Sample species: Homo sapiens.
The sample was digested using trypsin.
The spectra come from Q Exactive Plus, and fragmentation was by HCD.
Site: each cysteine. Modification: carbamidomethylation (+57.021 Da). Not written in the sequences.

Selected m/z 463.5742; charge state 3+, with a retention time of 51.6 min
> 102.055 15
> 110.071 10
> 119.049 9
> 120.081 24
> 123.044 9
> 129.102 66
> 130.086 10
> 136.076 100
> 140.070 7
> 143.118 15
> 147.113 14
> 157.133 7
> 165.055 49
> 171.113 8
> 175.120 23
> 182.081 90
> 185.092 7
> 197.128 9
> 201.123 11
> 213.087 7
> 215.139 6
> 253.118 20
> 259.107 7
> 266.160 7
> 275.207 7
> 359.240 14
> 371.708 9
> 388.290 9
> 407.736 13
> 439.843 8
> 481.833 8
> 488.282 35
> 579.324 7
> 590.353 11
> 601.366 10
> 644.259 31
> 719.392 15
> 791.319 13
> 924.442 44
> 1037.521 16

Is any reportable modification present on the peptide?
None to report.

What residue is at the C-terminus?
Tyrosine, written Y.

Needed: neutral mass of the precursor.
Evaluating 3 × (m/z − 1.00728) gives 1387.701 Da.

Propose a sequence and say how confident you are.
KHEAIETDIVAY
Probability correct: 0.99

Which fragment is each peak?
182.081 y1, 253.118 y2, 266.160 b2, 579.324 b5, 924.442 b8, 1037.521 b9, 102.055 imm. E, 110.071 imm. H, 136.076 imm. Y

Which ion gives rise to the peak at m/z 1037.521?
The ion b9 accounts for m/z 1037.521: the first 9 residues (KHEAIETDI), charge 1+.